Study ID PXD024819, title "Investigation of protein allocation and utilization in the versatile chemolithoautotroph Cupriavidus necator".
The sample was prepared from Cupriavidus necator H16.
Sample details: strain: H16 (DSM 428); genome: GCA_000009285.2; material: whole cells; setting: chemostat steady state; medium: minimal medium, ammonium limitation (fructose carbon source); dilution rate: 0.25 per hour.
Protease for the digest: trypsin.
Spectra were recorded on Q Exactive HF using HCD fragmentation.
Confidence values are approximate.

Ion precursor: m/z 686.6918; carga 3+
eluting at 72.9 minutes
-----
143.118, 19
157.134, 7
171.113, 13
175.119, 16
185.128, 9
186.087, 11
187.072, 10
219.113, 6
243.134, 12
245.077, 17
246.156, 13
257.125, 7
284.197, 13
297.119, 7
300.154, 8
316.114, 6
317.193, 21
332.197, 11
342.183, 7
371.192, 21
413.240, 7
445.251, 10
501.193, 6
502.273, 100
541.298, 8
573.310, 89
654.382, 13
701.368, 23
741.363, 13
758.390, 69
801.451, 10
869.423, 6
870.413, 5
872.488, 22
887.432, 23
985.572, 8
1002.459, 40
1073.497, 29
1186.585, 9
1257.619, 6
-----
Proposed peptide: GLLEQLFALADEGQAGQAAR
Probability correct: 99%
Modifications: none
Calculated monoisotopic mass: 2057.0542 Da
Precursor error: -0.3 ppm
Bond coverage: 18 of 19
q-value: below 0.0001
Protein's organism: Cupriavidus necator
Residues the ladder does not order: G1-L2
Fragment matches:
502.273  y5
573.310  y6
758.390  y8
1002.459  y10
1073.497  y11
887.432  y9
701.368  y7
872.488  b8
317.193  y3
371.192  internal LEQ
143.118  a2
245.077  internal DE
175.119  y1
246.156  y2
284.197  b3
171.113  b2
654.382  b6
741.363  y8-17
243.134  internal LE
332.197  internal LFA
186.087  internal GQ
187.072  internal AD
445.251  y4
801.451  b7
185.128  internal AL
1186.585  y12
300.154  internal LAD
541.298  b5
985.572  b9
157.134  internal AL-28
257.125  internal GQA
413.240  b4
1257.619  y13
219.113  internal FA
316.114  internal ADE
869.423  y9-18
870.413  y9-17